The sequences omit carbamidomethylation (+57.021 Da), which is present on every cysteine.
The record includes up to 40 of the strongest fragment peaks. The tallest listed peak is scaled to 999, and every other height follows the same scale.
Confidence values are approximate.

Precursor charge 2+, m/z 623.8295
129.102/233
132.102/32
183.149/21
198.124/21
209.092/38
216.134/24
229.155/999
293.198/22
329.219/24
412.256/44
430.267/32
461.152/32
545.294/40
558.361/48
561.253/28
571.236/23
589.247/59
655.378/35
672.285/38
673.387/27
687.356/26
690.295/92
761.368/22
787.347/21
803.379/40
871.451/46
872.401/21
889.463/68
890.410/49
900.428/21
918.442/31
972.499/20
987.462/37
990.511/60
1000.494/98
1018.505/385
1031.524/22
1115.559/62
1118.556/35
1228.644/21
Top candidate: KSITKDSEEPL, 0.99
PTMs: none
Intensity explained: 72%
Cleavages seen: 9 of 10
From protein: Endoplasmin homolog (enpl-1, Q22235)
Measured neutral mass: 1245.644 Da
Ion assignments:
132.102: y1+
198.124: b2-H2O+
216.134: b2+
229.155: y2+
329.219: b3+
412.256: b4-H2O+
430.267: b4+
461.152: DSEE internal
558.361: b5+
655.378: b6-H2O+
673.387: b6+
871.451: b8-H2O+
889.463: b8+
900.428: y8-H2O+
918.442: y8+
990.511: a9+
1000.494: b9-H2O+
1018.505: b9+
1031.524: y9+
1115.559: b10+
1118.556: y10+

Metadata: This one is from Caenorhabditis elegans. The sample: strain: syp-4::ha(ie29); gfp::cosa-1(meIs8); genotype: HA-tagged SYP-4, GFP-tagged COSA-1; material: meiotic nuclei from germline; time: young adult (48 hours after L1); medium: peptone-enriched nematode growth medium with E. coli OP50; treatment: bait: anti-HA antibody (SYP-4::HA); extract: anti-HA immunoprecipitation, in-gel digestion. Digested with chymotrypsin.